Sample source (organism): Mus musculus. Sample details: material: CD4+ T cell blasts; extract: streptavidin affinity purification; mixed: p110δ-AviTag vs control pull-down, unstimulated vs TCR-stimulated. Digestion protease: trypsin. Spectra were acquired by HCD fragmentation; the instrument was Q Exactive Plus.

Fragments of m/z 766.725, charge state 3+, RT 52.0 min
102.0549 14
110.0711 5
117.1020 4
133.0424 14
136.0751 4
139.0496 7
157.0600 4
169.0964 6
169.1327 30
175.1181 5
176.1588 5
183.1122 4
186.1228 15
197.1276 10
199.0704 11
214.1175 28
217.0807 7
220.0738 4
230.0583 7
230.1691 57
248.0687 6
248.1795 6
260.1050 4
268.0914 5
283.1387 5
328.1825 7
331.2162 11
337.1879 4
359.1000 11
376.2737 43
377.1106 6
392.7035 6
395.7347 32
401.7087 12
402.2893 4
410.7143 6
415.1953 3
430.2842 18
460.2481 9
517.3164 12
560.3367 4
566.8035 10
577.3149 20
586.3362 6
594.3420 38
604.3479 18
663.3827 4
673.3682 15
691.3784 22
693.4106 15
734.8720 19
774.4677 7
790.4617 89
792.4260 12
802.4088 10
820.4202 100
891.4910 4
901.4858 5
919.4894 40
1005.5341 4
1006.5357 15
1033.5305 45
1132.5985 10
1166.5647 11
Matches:
#1 (tmt)-TVSSSEVNVC(cam)SEPVW(diox)K(tmt) (0.90)
Formula: C93[13C]8H162N22[15N]2O34S | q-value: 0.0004 | Neutral mass: 2297.153 Da | Order not fixed by the main ion series: S11-E12
Assigned peaks:
102.0549 14 imm(E)
110.0711 5 unassigned
117.1020 4 unassigned
133.0424 14 imm(C(cam))
136.0751 4 unassigned
139.0496 7 unassigned
157.0600 4 unassigned
169.0964 6 unassigned
169.1327 30 internal-PV-CO
175.1181 5 unassigned
176.1588 5 unassigned
183.1122 4 unassigned
186.1228 15 internal-VN-CO
197.1276 10 internal-PV
199.0704 11 internal-SE-H2O
214.1175 28 internal-VN
217.0807 7 internal-SE
220.0738 4 internal-C(cam)S-CO
230.0583 7 internal-C(cam)S-H2O
230.1691 57 tag ion
248.0687 6 internal-C(cam)S
248.1795 6 unassigned
260.1050 4 internal-VC(cam)
268.0914 5 unassigned
283.1387 5 unassigned
328.1825 7 unassigned
331.2162 11 b1
337.1879 4 unassigned
359.1000 11 internal-C(cam)SE-H2O
376.2737 43 y1
377.1106 6 internal-C(cam)SE
392.7035 6 unassigned
395.7347 32 y4²⁺
401.7087 12 unassigned
402.2893 4 a2
410.7143 6 unassigned
415.1953 3 internal-PVW(diox)
430.2842 18 b2
460.2481 9 unassigned
517.3164 12 b3
560.3367 4 unassigned
566.8035 10 unassigned
577.3149 20 y2-NH3
586.3362 6 b4-H2O
594.3420 38 y2
604.3479 18 b4
663.3827 4 a5
673.3682 15 b5-H2O
691.3784 22 b5
693.4106 15 y3
734.8720 19 unassigned
774.4677 7 unassigned
790.4617 89 y4
792.4260 12 a6
802.4088 10 b6-H2O
820.4202 100 b6
891.4910 4 a7
901.4858 5 b7-H2O
919.4894 40 b7
1005.5341 4 a8
1006.5357 15 y6
1033.5305 45 b8
1132.5985 10 b9
1166.5647 11 y7